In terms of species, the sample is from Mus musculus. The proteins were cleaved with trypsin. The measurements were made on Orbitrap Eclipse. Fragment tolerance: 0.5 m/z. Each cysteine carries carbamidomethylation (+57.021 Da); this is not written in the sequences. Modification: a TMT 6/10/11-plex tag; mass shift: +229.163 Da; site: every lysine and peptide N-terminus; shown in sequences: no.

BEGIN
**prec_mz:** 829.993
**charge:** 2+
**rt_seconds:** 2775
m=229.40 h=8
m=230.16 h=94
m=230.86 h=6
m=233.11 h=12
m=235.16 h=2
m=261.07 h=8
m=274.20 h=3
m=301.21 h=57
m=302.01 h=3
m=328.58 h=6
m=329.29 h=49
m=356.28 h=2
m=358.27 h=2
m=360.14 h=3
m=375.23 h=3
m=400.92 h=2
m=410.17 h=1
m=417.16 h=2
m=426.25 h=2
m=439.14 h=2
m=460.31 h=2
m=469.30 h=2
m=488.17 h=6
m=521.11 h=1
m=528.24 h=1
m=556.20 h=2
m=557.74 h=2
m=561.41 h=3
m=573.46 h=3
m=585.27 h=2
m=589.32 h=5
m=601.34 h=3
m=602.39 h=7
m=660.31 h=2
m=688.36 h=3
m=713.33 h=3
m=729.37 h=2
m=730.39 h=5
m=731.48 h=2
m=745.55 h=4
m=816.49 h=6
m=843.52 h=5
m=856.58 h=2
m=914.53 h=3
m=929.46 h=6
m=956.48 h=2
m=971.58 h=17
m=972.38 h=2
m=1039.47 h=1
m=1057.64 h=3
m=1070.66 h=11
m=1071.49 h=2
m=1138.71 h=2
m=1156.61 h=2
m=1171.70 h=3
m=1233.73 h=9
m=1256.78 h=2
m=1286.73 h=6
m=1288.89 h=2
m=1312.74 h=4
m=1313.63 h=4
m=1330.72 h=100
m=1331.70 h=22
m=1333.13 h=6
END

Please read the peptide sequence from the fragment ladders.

The precursor at m/z 829.993 with charge 2+ has a neutral mass of 1657.971 Da.

y-ion series, C-terminus onward, starting at 19.018 (water plus a proton):
y2 274.20: +255.18 = a mass that would fit R + V
y3 375.23: +101.03 = T
y(n) 602.39: +227.16 = a mass that would fit A + R, or L/I + N, or Q + V
y(n) 730.39: +128.00 = Q
y(n) 843.52: +113.13 = L/I
y(n) 914.53: +71.01 = A
y(n) 971.58: +57.05 = G
y(n) 1070.66: +99.08 = V
y(n) 1233.73: +163.07 = Y
y(n) 1330.72: +96.99 = P
Taking the last y ion from MH+ leaves 328.26 = V with the terminal +229.16

b series (read from the N-terminus; start 1.007, a proton):
b1 329.29: +328.28 = V with the terminal +229.16
b2 426.25: +96.96 = P
b3 589.32: +163.07 = Y
b4 688.36: +99.04 = V
b5 745.55: +57.19 = G
b6 816.49: +70.94 = A
b7 929.46: +112.97 = L/I
b8 1057.64: +128.18 = Q
b(n) 1171.70: +114.06 = perhaps N, or G + G

Between the cleavages of b 1171.70 and y 375.23, by the precursor mass: 113.06 = L/I

Sequence with mass gaps: VPYVGALQ<114.06>LT<255.18>. Read L as L or I.

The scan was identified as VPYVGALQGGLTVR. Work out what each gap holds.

114.06 = GG (calculated 114.043)
255.18 = VR (calculated 255.170)
Its calculated mass is 1657.972 Da, and the precursor gives 1657.971.

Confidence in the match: 0.99
Marked peaks:
* 1330.72 = y13
* 301.21 = a1
* 329.29 = b1
* 1331.70 = y13 iso1
* 971.58 = y10
* 1070.66 = y11
* 1233.73 = y12
* 602.39 = y6
* 816.49 = b6
* 929.46 = b7
* 730.39 = y7
* 589.32 = b3
* 843.52 = y8
* 745.55 = b5
* 1312.74 = y13-H2O
* 1313.63 = y13-H2O iso1
* 375.23 = y3
* 914.53 = y9
* 1057.64 = b8
* 1171.70 = b10
* 274.20 = y2
* 688.36 = b4
* 561.41 = a3
* 713.33 = y7-NH3
* 426.25 = b2
* 1256.78 = a11
* 358.27 = y3-NH3
* 1071.49 = y11 iso1
* 731.48 = y7 iso1